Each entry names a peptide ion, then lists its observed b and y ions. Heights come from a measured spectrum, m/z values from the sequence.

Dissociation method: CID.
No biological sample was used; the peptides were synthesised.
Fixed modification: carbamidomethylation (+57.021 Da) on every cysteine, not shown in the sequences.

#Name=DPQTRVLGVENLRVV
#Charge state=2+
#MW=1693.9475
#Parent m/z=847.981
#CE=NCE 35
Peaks
341.146(1) b3+
373.256(1) y3+
442.193(1) b4+
443.261(1) y8++
483.772(1) b9++
486.340(2) y4+
548.293(1) b10++
549.338(1) y10++
598.294(1) b5+
600.383(10) y5+
605.315(1) b11++
627.388(1) y11++
677.912(4) y12++
697.363(1) b6+
729.425(3) y6+
739.907(6) b13++
741.941(12) y13++
789.442(8) b14++
790.468(999) y14++
810.447(2) b7+
828.494(1) y7+
867.468(1) b8+
885.515(5) y8+
966.537(2) b9+
998.599(3) y9+
1095.579(5) b10+
1097.668(3) y10+
1209.622(1) b11+
1253.769(1) y11+
1322.706(1) b12+
1354.817(1) y12+

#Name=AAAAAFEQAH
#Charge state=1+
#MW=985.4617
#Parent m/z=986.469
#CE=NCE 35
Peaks
285.156(20) b4+
355.172(43) y3+
356.193(108) b5+
484.215(116) y4+
503.261(144) b6+
631.283(63) y5+
632.304(259) b7+
702.321(184) y6+
760.362(697) b8+
773.358(219) y7+
831.400(999) b9+
844.395(333) y8+
915.432(23) y9+

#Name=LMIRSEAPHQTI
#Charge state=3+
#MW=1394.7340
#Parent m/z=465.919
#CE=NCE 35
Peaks
132.102(1) y1+
233.150(9) y2+
245.132(84) b2+
257.662(4) b4++
298.164(9) y5++
301.178(1) b5++
333.682(11) y6++
358.216(6) b3+
361.208(6) y3+
365.699(19) b6++
398.203(1) y7++
401.218(42) b7++
441.719(1) y8++
498.267(4) y4+
514.317(2) b4+
518.274(18) b9++
519.770(36) y9++
576.312(999) y10++
582.303(27) b10++
595.320(48) y5+
601.349(2) b5+
632.827(221) b11++
641.832(145) y11++
666.357(16) y6+
730.392(8) b6+
795.400(1) y7+
801.429(9) b7+
882.432(2) y8+
898.482(1) b8+
1035.540(1) b9+
1038.533(1) y9+

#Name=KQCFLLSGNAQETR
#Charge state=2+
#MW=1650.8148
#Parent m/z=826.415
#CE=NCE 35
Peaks
257.161(20) b2+
276.167(85) y2+
388.188(4) y7++
405.209(36) y3+
417.191(21) b3+
439.234(6) b7++
488.246(2) y9++
533.268(76) y4+
544.788(4) y10++
560.284(2) b10++
564.260(30) b4+
604.305(83) y5+
618.323(7) y11++
624.314(3) b11++
677.344(128) b5+
698.338(7) y12++
718.348(81) y6+
739.359(5) b13++
762.367(159) y13++
775.369(457) y7+
790.428(244) b6+
862.401(999) y8+
877.460(99) b7+
934.482(27) b8+
975.485(701) y9+
1048.524(29) b9+
1088.569(326) y10+
1119.562(39) b10+
1235.638(245) y11+
1247.620(31) b11+
1376.663(102) b12+
1395.669(355) y12+
1477.710(24) b13+
1523.727(64) y13+

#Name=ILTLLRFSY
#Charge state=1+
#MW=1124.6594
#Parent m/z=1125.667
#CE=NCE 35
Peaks
328.223(65) b3+
416.182(33) y3+
441.307(167) b4+
554.391(127) b5+
572.283(165) y4+
685.367(110) y5+
710.492(999) b6+
798.451(130) y6+
857.561(321) b7+
899.499(187) y7+
944.593(952) b8+
1012.583(76) y8+

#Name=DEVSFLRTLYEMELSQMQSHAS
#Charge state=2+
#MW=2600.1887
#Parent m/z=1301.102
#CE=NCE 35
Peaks
401.178(188) y4+
431.177(28) b4+
529.237(178) y5+
578.246(41) b5+
660.277(443) y6+
677.338(74) b11++
689.292(48) y12++
691.330(46) b6+
788.336(214) y7+
807.379(73) b13++
827.366(40) y14++
847.431(416) b7+
875.368(999) y8+
948.479(318) b8+
955.940(139) y16++
971.467(186) b16++
988.452(729) y9+
1012.482(350) y17++
1061.563(804) b9+
1086.017(149) y18++
1117.494(628) y10+
1144.532(290) b19++
1213.062(284) b20++
1224.626(997) b10+

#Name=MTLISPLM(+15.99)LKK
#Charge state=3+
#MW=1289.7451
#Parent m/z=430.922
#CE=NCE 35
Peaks
147.113(6) y1+
233.095(111) b2+
268.167(2) y4++
275.208(2) y2+
324.709(1) y5++
346.180(13) b3+
373.236(21) y6++
388.292(11) y3+
416.752(120) y7++
459.264(9) b4+
473.294(237) y8++
529.836(999) y9++
535.327(15) y4+
546.296(3) b5+
572.827(5) b10++
580.360(892) y10++
643.348(2) b6+
648.411(2) y5+
745.464(18) y6+
756.432(1) b7+
832.496(31) y7+
903.468(1) b8+
945.580(4) y8+
1016.552(1) b9+

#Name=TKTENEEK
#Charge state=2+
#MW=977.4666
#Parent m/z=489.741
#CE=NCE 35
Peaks
147.113(10) y1+
230.150(254) b2+
260.124(20) y4++
276.155(124) y2+
331.198(47) b3+
375.169(4) y6++
405.198(22) y3+
439.217(69) y7++
460.240(89) b4+
519.241(114) y4+
574.283(8) b5+
648.284(144) y5+
703.326(209) b6+
749.331(999) y6+
832.368(99) b7+

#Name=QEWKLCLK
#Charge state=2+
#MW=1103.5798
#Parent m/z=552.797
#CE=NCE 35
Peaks
258.108(162) b2+
260.197(89) y2+
267.159(1) y4++
331.207(23) y5++
343.187(3) b5++
420.228(434) y3+
423.202(16) b6++
424.247(630) y6++
444.188(113) b3+
479.744(333) b7++
488.768(94) y7++
533.312(622) y4+
572.283(23) b4+
661.407(354) y5+
685.367(39) b5+
845.397(41) b6+
847.486(999) y6+
958.482(181) b7+
976.528(81) y7+